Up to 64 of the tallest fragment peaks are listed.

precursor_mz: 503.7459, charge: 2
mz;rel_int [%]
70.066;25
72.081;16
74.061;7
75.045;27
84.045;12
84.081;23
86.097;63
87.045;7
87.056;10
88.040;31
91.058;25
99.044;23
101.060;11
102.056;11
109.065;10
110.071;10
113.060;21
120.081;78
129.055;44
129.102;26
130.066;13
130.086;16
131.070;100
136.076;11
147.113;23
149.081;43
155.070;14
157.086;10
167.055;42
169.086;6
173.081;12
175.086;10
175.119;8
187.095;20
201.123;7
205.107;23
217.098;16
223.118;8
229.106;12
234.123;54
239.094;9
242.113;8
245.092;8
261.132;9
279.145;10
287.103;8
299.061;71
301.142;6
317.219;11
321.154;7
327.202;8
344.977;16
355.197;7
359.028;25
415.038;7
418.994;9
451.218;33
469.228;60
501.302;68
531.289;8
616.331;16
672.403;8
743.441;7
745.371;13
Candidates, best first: {"NFEDPSGLK": 0.90}
Elemental formula: C44H67N11O16
Theoretical neutral mass: 1005.4767 Da
Matched intensity: 37%
Bond coverage: 5 of 8
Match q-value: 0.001
Observed mass: 1005.477 Da
Stretches of unproven order: N1-F2, P5-S6, G7-L8
Marked peaks: y1 (147.113), y3 (317.219), y5 (501.302), y6 (616.331), y7 (745.371), y1-H2O (129.102), y1-NH3 (130.086), b2-NH3 (245.092), a1 (87.056), a2 (234.123), internal-PSG (242.113), internal-PSGL (355.197), immonium P (70.066), immonium E-H2O (84.045), immonium K-NH3 (84.081), immonium L/I (86.097), immonium D (88.040), immonium E (102.056), immonium F (120.081)

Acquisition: organism=Homo sapiens. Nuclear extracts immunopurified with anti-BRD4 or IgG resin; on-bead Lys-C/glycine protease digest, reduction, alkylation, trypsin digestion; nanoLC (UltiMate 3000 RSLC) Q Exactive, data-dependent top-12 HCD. Conditions of this sample: material: nuclear extract of leukemia cells; extract: BRD4 immunopurification, on-bead digest. Proteins were subjected to digestion with trypsin. Fragmentation by HCD; spectra measured on Q Exactive.